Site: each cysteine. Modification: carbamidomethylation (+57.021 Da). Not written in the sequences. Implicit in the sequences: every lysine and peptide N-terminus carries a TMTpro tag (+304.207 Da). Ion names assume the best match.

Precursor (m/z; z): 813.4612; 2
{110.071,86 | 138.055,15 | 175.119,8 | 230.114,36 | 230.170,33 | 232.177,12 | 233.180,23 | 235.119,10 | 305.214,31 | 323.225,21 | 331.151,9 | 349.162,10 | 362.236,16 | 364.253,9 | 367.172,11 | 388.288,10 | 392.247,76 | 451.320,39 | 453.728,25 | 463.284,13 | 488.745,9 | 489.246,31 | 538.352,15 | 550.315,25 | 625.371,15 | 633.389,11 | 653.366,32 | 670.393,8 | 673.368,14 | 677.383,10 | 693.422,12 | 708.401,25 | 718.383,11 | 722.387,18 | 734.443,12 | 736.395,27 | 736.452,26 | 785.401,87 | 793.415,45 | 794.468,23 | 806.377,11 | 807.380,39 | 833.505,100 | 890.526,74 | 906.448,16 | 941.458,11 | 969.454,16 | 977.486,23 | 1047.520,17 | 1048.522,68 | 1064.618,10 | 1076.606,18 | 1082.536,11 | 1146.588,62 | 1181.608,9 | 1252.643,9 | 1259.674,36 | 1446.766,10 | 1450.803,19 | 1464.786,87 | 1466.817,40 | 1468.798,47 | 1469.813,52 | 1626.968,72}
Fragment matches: 305.214 is intact tag | 362.236 is b1 | 451.320 is y1 | 463.284 is b2 | 538.352 is y2 | 550.315 is b3 | 708.401 is a4 | 718.383 is b4-H2O | 736.395 is b4 | 736.452 is y4 | 793.415 is b5 | 833.505 is y5 | 890.526 is y6 | 1076.606 is y7
ID: GTSWGPPTSK - 0.99
Elemental formula: C61[13C]14H118N14[15N]4O21
Calculated mass: 1624.9070 Da
Mass error: +0.5 ppm
Matched intensity: 26%
Bonds covered: 8 of 9
Precursor neutral mass: 1624.908 Da

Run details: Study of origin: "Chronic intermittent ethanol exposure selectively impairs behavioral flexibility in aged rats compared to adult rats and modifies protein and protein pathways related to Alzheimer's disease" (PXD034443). The material is from Rattus norvegicus. The sample: material: hippocampus; time: aged (70 weeks old at start); tmt mix: ethanol gavage and water gavage rats; fraction: 11. Digestion was done with trypsin. The mass spectrometer was Q Exactive HF.